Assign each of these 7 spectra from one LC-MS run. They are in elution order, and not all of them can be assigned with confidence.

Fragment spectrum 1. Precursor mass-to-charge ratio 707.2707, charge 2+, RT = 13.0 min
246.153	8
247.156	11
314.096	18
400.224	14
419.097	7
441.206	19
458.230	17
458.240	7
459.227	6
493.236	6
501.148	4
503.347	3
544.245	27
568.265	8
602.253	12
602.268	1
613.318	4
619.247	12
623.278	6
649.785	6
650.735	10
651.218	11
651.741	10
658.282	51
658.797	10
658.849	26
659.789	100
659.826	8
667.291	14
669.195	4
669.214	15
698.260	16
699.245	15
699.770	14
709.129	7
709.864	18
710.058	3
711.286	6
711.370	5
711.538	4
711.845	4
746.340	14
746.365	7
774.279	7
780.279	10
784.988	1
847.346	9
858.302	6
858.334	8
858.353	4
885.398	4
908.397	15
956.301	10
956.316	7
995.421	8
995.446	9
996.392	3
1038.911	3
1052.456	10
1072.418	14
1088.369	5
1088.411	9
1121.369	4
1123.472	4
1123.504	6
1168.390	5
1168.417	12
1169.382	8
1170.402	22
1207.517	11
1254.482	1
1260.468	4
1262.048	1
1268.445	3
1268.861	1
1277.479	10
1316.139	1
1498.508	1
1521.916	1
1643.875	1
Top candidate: HGS[Phospho]GSYGTEPDAR (prob. 0.80)
Annotated peaks:
- 246.153: y2
- 419.097: b4
- 441.206: y4-NH3
- 458.240: y4
- 658.282: parent-H3PO4(2+)
- 669.195: b6
- 698.260: parent-H2O(2+)
- 858.334: b9-H3PO4
- 908.397: y8
- 956.316: b9
- 995.446: y9
- 1052.456: y10
- 1168.390: b11

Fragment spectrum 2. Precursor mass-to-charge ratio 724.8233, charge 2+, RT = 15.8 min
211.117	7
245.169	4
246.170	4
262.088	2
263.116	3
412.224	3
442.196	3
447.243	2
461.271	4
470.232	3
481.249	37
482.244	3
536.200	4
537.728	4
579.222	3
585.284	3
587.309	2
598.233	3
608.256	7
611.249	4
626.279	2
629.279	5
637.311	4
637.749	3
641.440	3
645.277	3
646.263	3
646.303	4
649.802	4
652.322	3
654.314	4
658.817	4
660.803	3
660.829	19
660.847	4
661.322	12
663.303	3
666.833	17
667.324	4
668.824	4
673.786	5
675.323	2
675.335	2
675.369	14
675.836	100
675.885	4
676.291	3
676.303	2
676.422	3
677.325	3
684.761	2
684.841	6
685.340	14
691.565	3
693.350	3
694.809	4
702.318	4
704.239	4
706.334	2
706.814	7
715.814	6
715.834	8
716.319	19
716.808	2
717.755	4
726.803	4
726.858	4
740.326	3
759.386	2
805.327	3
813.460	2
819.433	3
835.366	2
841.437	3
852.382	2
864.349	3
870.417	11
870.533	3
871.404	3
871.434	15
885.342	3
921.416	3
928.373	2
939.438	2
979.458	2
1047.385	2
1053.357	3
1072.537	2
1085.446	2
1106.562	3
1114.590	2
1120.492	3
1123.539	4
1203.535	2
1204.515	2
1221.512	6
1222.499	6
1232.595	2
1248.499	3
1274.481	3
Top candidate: ARPSS[Phospho]PSTSWHR (prob. 0.25)
Annotated peaks:
- 211.117: b2-NH3
- 412.224: b4
- 470.232: y8-H3PO4(2+)
- 481.249: b5-H3PO4
- 579.222: b5
- 585.284: y4
- 611.249: y10(2+)
- 675.836: parent-H3PO4(2+)
- 676.291: b6
- 715.814: parent-H2O(2+)
- 716.319: parent-NH3(2+)
- 864.349: b8
- 870.417: y7
- 939.438: y8-H3PO4
- 1123.539: y10-H3PO4
- 1221.512: y10

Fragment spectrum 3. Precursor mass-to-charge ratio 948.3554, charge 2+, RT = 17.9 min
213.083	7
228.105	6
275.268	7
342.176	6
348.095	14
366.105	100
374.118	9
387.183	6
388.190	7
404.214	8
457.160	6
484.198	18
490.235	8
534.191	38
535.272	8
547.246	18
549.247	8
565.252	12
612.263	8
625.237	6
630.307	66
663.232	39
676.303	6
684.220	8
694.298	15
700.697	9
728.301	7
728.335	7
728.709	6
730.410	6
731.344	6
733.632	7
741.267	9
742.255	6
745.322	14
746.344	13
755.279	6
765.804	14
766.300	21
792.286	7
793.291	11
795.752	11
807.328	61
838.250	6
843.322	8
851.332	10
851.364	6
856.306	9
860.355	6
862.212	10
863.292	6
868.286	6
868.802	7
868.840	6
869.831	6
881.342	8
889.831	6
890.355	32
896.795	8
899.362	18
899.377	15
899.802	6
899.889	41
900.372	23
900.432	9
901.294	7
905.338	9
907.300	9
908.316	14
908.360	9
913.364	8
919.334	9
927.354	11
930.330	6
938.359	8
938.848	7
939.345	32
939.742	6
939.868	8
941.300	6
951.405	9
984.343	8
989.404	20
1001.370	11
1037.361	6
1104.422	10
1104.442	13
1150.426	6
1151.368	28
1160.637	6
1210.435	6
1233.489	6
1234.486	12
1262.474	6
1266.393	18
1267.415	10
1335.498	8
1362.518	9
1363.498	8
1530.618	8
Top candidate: PST[Phospho]PAEEDEDDPEQEK (prob. 0.80); else PS[Phospho]TPAEEDEDDPEQEK (prob. 0.20)
Too few site-determining ions to place the modification firmly.
Annotated peaks (best match):
- 348.095: b3-H2O
- 366.105: b3
- 374.118: internal EED
- 387.183: y3-NH3
- 404.214: y3
- 484.198: internal PEQE
- 534.191: b5
- 565.252: b6-H3PO4
- 630.307: y5
- 663.232: b6
- 694.298: b7-H3PO4
- 728.301: y6-NH3
- 745.322: y6
- 765.804: y13(2+)
- 766.300: y13(2+) isotope
- 792.286: b7
- 807.328: y14-H3PO4(2+)
- 843.322: y7-NH3
- 856.306: y14(2+)
- 860.355: y7
- 899.362: parent-H3PO4(2+)
- 907.300: b8
- 938.359: b9-H3PO4
- 939.345: parent-H2O(2+)
- 989.404: y8
- 1104.442: y9
- 1151.368: b10
- 1233.489: y10
- 1266.393: b11
- 1362.518: y11
- 1530.618: y13

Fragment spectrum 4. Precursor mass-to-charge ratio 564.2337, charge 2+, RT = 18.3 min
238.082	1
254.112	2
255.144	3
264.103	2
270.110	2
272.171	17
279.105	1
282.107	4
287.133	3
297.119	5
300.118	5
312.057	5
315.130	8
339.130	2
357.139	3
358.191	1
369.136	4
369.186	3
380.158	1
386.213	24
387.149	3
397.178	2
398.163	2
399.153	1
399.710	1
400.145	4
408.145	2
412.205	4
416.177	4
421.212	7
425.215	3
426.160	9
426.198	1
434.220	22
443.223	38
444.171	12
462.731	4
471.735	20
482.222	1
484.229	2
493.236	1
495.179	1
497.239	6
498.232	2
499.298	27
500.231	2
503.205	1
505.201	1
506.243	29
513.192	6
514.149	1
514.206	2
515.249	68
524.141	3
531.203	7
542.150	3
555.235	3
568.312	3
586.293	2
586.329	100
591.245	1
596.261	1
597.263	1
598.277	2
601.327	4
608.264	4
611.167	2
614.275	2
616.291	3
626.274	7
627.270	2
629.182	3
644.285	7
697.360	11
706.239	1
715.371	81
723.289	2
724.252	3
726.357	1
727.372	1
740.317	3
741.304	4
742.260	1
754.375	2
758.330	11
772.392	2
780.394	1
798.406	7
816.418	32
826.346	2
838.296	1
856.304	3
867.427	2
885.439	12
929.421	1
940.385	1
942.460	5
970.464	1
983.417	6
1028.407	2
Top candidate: SGS[Phospho]TESLNPR (prob. 0.98)
Annotated peaks:
- 255.144: y2-NH3
- 272.171: y2
- 312.057: b3
- 315.130: b4-H3PO4
- 358.191: y6(2+)
- 369.186: y3-NH3
- 386.213: y3
- 399.710: y7-H2O(2+)
- 443.223: y8-H3PO4(2+)
- 444.171: b5-H3PO4
- 471.735: y9-H3PO4(2+)
- 499.298: y4
- 514.149: a5
- 515.249: parent-H3PO4(2+)
- 524.141: b5-H2O
- 531.203: b6-H3PO4
- 542.150: b5
- 555.235: parent-H2O(2+)
- 568.312: y5-H2O
- 586.329: y5
- 611.167: b6-H2O
- 629.182: b6
- 644.285: b7-H3PO4
- 697.360: y6-H2O
- 715.371: y6
- 724.252: b7-H2O
- 742.260: b7
- 758.330: b8-H3PO4
- 798.406: y7-H2O
- 816.418: y7
- 838.296: b8-H2O
- 856.304: b8
- 885.439: y8-H3PO4
- 942.460: y9-H3PO4
- 983.417: y8

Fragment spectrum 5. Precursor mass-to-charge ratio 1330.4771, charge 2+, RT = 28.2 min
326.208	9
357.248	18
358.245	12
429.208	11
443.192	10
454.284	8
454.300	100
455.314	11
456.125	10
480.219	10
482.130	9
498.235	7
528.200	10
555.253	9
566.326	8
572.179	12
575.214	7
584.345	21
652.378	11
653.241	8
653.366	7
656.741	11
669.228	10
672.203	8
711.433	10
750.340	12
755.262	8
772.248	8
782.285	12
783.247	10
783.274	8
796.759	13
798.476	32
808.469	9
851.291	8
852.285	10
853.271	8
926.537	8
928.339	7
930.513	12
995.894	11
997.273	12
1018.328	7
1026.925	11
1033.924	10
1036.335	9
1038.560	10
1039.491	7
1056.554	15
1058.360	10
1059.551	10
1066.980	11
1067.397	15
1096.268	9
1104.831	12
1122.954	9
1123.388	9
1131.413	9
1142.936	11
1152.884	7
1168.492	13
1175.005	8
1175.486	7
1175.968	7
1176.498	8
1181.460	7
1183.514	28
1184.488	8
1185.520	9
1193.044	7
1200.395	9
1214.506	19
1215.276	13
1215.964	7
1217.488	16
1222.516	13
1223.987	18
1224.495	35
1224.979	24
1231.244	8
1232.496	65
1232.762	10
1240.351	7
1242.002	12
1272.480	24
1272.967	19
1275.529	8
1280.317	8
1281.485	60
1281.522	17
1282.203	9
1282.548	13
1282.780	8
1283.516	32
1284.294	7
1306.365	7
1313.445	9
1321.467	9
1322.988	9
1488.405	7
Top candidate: NSVQS[Phospho]GES[Phospho]DS[Phospho]DEEEESKEPPIK (prob. 0.90)
Annotated peaks:
- 357.248: y3
- 429.208: b4
- 454.300: y4
- 482.130: internal QS[Phospho]GE
- 498.235: b5-H3PO4
- 555.253: b6-H3PO4
- 566.326: y5-NH3
- 653.241: b6
- 711.433: y6
- 782.285: b7
- 798.476: y7
- 851.291: b8-H3PO4
- 1038.560: y9-H2O
- 1056.554: y9
- 1067.397: y18-H3PO4(2+)
- 1131.413: y19-H3PO4(2+)
- 1224.495: y21-H3PO4(2+)
- 1281.485: parent-H3PO4(2+)
- 1321.467: parent-H2O(2+)

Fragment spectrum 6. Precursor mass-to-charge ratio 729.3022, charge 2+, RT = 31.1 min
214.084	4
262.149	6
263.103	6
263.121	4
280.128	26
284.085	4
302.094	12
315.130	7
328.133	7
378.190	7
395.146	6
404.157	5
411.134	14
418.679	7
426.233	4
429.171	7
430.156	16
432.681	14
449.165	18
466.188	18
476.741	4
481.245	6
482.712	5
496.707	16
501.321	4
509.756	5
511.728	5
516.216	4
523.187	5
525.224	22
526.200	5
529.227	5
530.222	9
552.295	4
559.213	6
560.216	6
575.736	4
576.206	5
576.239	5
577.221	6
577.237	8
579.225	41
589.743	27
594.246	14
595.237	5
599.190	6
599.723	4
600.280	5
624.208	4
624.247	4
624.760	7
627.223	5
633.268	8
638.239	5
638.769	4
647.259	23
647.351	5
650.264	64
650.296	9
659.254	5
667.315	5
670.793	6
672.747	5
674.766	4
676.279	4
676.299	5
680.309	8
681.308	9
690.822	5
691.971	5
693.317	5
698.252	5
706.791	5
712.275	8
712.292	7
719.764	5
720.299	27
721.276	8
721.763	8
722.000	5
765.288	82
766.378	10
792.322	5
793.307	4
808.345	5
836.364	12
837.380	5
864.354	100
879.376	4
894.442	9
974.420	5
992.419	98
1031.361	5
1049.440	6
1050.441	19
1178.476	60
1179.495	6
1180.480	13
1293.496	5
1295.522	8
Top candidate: RSS[Phospho]PAADVQGENF (prob. 0.80); else RS[Phospho]SPAADVQGENF (prob. 0.20)
Too few site-determining ions to place the modification firmly.
Annotated peaks (best match):
- 263.103: y2-NH3
- 280.128: y2
- 315.130: internal QGE
- 411.134: b3
- 429.171: internal QGEN
- 432.681: b8(2+)
- 449.165: y4-NH3
- 466.188: y4
- 481.245: b5-H3PO4
- 496.707: b9(2+)
- 516.216: b10-H2O(2+)
- 525.224: b10(2+)
- 552.295: b6-H3PO4
- 576.239: y5-H2O
- 577.221: y5-NH3
- 579.225: b5
- 589.743: b11(2+)
- 594.246: y5
- 638.239: b12-NH3(2+)
- 650.264: b6
- 667.315: b7-H3PO4
- 676.299: y6-NH3
- 680.309: parent-H3PO4(2+)
- 693.317: y6
- 720.299: parent-H2O(2+)
- 765.288: b7
- 766.378: b8-H3PO4
- 808.345: y7
- 836.364: a8
- 864.354: b8
- 879.376: y8
- 894.442: b9-H3PO4
- 974.420: b9-H2O
- 992.419: b9
- 1049.440: b10
- 1178.476: b11

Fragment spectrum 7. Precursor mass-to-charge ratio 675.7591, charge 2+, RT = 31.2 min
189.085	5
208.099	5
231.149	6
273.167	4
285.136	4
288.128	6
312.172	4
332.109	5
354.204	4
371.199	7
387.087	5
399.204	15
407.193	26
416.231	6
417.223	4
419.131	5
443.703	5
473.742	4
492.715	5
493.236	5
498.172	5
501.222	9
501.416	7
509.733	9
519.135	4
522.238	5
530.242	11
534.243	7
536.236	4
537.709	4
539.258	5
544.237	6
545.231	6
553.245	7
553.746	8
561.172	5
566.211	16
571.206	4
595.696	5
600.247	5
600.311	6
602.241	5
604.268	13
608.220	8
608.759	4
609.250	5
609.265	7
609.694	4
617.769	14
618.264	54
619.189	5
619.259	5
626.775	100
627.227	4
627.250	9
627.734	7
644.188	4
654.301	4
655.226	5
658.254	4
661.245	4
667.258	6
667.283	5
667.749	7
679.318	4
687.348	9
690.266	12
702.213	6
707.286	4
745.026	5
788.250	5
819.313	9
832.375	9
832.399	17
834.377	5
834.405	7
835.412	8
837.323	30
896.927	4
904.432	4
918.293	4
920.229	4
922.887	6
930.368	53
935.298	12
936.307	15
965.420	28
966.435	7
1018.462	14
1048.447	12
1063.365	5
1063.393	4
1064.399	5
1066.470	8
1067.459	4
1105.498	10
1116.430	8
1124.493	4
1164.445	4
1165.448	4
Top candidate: WTKPSSFS[Phospho]DSE (prob. 0.95)
Annotated peaks:
- 332.109: y3-H2O
- 399.204: b3-NH3
- 416.231: b3
- 509.733: b9-H3PO4(2+)
- 553.245: b10-H3PO4(2+)
- 553.746: b10-H3PO4(2+) isotope
- 566.211: y5-H3PO4
- 600.311: b5
- 602.241: b10(2+)
- 626.775: parent-H3PO4(2+)
- 667.258: parent-NH3(2+)
- 687.348: b6
- 834.405: b7
- 837.323: y8-H3PO4
- 935.298: y8
- 965.420: y9-H3PO4
- 1018.462: b9-H3PO4
- 1063.393: y9
- 1064.399: y9 isotope
- 1066.470: y10-H3PO4
- 1105.498: b10-H3PO4
- 1116.430: b9
- 1164.445: y10
- 1165.448: y10 isotope

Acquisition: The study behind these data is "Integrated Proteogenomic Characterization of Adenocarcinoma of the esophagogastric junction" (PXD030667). Organism(s): Homo sapiens. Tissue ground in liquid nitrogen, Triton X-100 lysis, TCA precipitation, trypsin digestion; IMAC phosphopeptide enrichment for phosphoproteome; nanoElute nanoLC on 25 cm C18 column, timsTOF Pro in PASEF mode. Digest: trypsin.